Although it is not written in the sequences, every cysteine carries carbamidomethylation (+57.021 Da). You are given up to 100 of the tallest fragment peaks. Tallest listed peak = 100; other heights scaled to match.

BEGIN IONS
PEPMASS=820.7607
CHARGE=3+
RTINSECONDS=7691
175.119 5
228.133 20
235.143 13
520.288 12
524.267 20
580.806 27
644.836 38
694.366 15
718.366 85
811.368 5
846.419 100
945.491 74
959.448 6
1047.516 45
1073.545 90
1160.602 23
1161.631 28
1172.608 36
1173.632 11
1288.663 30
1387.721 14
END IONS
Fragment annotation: {"y1": 175.119, "y6": 718.366, "y7": 846.419, "y8": 945.491, "y9": 1073.545, "y10": 1172.608, "b4": 520.288, "b10": 1047.516, "b10^2": 524.267, "b11": 1160.602, "b11^2": 580.806, "b12": 1288.663, "b12^2": 644.836, "b13": 1387.721, "b13^2": 694.366, "a2": 235.143, "int. QV": 228.133}
Proposed sequence: YVTRPGASSQLQVQVQGMNLQR - fairly confident
PTMs: none
Error: -4.1 ppm
Intensity explained: 93%
Backbone bonds with an ion: 9 of 21
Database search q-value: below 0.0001
Observed mass: 2459.260 Da

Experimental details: The material is from Pseudomonas putida KT2440. Conditions of this sample: strain: PaW85 (KT2440 isogenic); material: whole cells; genotype: rluA deletion; medium: M9 glucose + casamino acids; time: mid-log phase. Digestion: trypsin. The instrument in this experiment was LTQ Orbitrap XL.